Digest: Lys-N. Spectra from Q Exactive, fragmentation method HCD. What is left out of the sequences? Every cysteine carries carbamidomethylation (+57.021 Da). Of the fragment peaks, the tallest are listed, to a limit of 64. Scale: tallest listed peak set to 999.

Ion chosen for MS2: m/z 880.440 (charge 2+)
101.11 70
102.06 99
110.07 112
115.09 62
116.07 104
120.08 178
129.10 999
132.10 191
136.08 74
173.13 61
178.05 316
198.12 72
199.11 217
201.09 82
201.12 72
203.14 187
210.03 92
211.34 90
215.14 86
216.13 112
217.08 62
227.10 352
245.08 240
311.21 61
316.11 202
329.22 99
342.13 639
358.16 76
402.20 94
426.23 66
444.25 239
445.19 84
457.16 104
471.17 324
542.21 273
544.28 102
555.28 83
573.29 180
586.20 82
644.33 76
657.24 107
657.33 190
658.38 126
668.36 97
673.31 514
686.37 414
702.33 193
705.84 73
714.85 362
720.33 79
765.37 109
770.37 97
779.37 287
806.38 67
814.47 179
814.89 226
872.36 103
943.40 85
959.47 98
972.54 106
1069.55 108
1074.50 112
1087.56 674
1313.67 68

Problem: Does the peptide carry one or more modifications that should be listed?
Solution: The answer is no.

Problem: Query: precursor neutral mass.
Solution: Mass (neutral) 1758.865 Da, computed as (m/z − 1.00728) × 2.

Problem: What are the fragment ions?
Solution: 132.10 -> y1; 203.14 -> y2; 673.31 -> y6; 1074.50 -> y10; 216.13 -> b2; 329.22 -> b3; 444.25 -> b4; 573.29 -> b5; 686.37 -> b6; 814.47 -> b7; 972.54 -> b9; 1087.56 -> b10; 544.28 -> b10^2+; 1313.67 -> b12; 657.33 -> b12^2+; 714.85 -> b13^2+; 779.37 -> b14^2+; 814.89 -> b15^2+; 198.12 -> b2-18; 199.11 -> b2-17; 311.21 -> b3-18; 426.23 -> b4-18; 555.28 -> b5-18; 668.36 -> b6-18; 1069.55 -> b10-18; 705.84 -> b13-18^2+; 770.37 -> b14-18^2+; 806.38 -> b15-17^2+; 101.11 -> a1; 658.38 -> a6; 173.13 -> int SI-28; 201.09 -> int EA; 201.12 -> int SI; 217.08 -> int DE-28; 227.10 -> int PE; 245.08 -> int DE; 316.11 -> int DEA; 342.13 -> int DPE; 358.16 -> int IDE; 402.20 -> int KSAD; 445.19 -> int SIDE; 457.16 -> int DPED; 471.17 -> int PEDE; 542.21 -> int PEDEA; 102.06 -> imm. E

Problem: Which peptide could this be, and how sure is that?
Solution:
1. KSIDEIKSADPEDEAL (99%)